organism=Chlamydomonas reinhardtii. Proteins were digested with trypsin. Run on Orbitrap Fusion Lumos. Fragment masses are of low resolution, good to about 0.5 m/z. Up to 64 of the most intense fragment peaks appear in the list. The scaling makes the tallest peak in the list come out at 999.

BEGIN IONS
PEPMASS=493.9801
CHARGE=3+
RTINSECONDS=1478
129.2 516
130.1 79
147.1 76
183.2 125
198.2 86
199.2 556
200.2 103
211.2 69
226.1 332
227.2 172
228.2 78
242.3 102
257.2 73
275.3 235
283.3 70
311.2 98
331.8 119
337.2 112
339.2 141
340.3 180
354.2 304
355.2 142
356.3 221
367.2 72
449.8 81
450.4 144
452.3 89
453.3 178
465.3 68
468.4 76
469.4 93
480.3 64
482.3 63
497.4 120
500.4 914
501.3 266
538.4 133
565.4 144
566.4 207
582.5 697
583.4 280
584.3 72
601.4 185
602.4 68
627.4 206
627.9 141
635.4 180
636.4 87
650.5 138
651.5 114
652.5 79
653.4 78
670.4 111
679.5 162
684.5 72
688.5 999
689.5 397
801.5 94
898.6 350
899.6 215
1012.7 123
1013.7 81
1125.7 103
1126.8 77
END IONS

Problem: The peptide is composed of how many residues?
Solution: Residue count: 13.

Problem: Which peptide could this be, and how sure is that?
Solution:
  IIKLNPLSTPQKK (0.99)

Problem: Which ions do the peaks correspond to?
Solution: 147.1 [y(1) +K], 275.3 [y(2) +K], 500.4 [y(4) +PQ], 601.4 [y(5) +T], 688.5 [y(6) +S], 801.5 [y(7) +L], 898.6 [y(8) +P], 449.8 [y(8)(2+)], 1012.7 [y(9) +N], 1125.7 [y(10) +L], 627.4 [y(11)(2+) +K], 468.4 [b(4)], 582.5 [b(5) +N], 679.5 [b(6) +P], 340.3 [b(6)(2+)], 129.2 [y(1)-H2O], 257.2 [y(2)-H2O], 670.4 [y(6)-H2O], 337.2 [b(3)-H2O], 565.4 [b(5)-NH3], 199.2 [a(2)], 501.3 [y(4) iso1], 602.4 [y(5) iso1], 689.5 [y(6) iso1], 899.6 [y(8) iso1], 1013.7 [y(9) iso1], 1126.8 [y(10) iso1]

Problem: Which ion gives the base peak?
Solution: The ion y(6) gives the peak at m/z 688.5; it corresponds to the last 6 residues (STPQKK), charge 1+.

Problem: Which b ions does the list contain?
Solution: b4, b5 and b6.

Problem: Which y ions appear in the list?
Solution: y1, y2, y4, y5, y6, y7, y8, y9, y10 and y11.